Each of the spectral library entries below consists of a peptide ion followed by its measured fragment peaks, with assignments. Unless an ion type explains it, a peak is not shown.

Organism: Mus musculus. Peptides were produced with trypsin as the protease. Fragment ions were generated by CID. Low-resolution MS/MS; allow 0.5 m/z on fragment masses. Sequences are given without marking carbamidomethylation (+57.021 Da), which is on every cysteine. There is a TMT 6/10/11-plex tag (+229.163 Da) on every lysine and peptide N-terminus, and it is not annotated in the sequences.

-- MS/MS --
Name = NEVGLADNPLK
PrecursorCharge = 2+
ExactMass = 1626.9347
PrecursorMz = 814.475
M/Z          Intensity    ion
--------------------------------------
344.09       4.6          b1
376.24       13.2         y1
473.12       12.1         b2
529.17       11.1         y8++
572.18       14.9         b3
586.26       18.6         y3
587.42       4.7          y3 isotope
629.10       7.2          b4
700.36       72.7         y4
742.07       12.8         b5
743.22       4.2          b5 isotope
805.45       100.0        parent-H2O++
928.15       57.4         b7
1042.21      14.2         b8
1056.35      16.5         y8
1155.53      9.0          y9
Est. probability: 99%

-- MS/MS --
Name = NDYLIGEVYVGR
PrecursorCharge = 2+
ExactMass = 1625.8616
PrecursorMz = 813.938
M/Z          Intensity    ion
--------------------------------------
459.15       82.2         b2
460.16       6.0          b2 isotope
494.19       8.3          y4 or y9-H2O++
593.23       53.1         y5
594.30       6.6          y5 isotope
622.01       16.9         b3
717.07       4.1          b4-H2O
722.16       10.4         y6
735.22       50.0         b4
779.02       46.7         y7
780.16       6.1          y7 isotope
805.00       87.4         parent-H2O++
831.17       6.0          b5-NH3
848.18       36.8         b5
849.24       7.6          b5 isotope
892.30       32.3         y8
905.18       13.0         b6
1005.28      18.9         y9
1006.37      8.1          y9 isotope
1034.26      47.1         b7
1035.24      9.3          b7 isotope
1133.24      30.3         b8
1134.28      6.3          b8 isotope
1168.35      100.0        y10
1169.39      23.2         y10 isotope
1283.53      10.2         y11
1296.36      9.2          b9
1297.22      4.2          b9 isotope
1452.50      8.1          b11
Est. probability: 99%

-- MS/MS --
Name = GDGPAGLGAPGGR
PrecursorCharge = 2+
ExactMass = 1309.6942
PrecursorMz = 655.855
M/Z          Intensity    ion
--------------------------------------
287.18       3.0          b1
369.07       10.1         y4-NH3
386.24       12.1         y4
402.08       73.5         b2
402.98       2.5          b2 isotope
457.03       2.2          y5
459.13       3.4          b3
514.13       5.7          y6
627.17       9.3          b5 or y7
646.90       100.0        parent-H2O++
684.12       10.7         b6 or y8
836.16       24.1         b8-H2O
854.25       4.7          b8
909.27       87.9         y11
910.42       7.8          y11 isotope
925.39       35.2         b9
1006.39      2.4          y12-H2O
Est. probability: 99%